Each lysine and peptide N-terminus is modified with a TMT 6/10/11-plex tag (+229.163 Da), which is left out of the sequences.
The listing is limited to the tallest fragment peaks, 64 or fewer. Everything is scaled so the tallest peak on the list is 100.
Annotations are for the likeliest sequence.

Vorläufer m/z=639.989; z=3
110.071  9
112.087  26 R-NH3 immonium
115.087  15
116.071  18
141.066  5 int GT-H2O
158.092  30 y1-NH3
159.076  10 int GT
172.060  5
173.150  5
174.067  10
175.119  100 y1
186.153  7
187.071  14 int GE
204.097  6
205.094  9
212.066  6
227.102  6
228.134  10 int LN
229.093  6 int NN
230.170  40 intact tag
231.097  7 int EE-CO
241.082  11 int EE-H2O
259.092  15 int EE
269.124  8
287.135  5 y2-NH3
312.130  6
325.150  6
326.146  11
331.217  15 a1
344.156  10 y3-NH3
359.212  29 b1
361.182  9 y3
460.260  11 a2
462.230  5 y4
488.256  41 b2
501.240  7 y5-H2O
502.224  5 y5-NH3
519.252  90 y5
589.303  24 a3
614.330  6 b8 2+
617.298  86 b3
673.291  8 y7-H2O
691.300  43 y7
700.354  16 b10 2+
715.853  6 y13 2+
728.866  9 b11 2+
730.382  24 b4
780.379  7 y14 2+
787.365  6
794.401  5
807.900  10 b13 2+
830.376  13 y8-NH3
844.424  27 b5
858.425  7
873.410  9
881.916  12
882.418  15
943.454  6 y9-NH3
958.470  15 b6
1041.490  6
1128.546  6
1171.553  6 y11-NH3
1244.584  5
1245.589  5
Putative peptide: EEELNNLRGDGTGER
Match confidence: very high, 99%
Modifications: only the fixed ones
Chemical formula: C74[13C]4H129N24[15N]O31
Matched intensity: 80%
Bond coverage: 12 of 14
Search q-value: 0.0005
Neutral mass: 1916.945 Da

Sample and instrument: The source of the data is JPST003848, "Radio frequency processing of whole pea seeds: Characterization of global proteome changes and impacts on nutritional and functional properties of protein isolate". The sample was sourced from Lathyrus oleraceus subsp. oleraceus. Recorded for this sample: material: seed protein isolate. The peptides result from digestion with trypsin. How were the spectra acquired? On Q Exactive, using HCD.